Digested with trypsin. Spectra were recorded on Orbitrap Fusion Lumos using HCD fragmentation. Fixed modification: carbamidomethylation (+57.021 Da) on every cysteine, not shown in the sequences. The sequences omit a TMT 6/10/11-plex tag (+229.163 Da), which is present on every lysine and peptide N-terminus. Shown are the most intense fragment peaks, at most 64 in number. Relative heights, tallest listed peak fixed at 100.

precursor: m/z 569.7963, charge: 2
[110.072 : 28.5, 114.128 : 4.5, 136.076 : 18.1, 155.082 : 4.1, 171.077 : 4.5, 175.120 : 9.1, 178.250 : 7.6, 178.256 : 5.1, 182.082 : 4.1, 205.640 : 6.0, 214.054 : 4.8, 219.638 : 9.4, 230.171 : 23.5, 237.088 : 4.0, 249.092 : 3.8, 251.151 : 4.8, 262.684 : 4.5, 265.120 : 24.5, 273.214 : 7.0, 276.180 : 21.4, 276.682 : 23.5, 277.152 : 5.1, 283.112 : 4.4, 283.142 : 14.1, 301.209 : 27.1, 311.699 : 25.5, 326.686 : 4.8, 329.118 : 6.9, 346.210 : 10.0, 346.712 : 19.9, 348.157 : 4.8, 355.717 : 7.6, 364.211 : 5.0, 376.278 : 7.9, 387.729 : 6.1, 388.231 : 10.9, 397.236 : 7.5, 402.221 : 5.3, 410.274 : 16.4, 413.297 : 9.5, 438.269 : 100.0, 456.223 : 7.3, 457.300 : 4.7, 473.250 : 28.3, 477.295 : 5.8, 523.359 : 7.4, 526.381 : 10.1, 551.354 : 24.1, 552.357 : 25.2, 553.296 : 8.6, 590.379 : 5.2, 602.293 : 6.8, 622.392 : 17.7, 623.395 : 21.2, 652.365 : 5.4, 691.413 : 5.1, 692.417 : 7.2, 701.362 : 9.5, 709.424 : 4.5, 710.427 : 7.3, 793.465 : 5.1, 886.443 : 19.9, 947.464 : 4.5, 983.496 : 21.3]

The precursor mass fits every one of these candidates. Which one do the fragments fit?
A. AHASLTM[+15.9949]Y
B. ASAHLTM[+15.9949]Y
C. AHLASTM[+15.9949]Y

Candidate C: AHLASTM[+15.9949]Y.

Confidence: 99%
Explained peaks:
110.07 imm H
136.08 imm Y
182.08 y1
230.17 cleaved tag
265.12 y2-CH4SO
273.21 a1
301.21 b1
311.70 b4++
329.12 y2
346.21 b5-H2O++
410.27 a2
438.27 b2
523.36 a3
551.35 b3
622.39 b4
691.41 b5-H2O
709.42 b5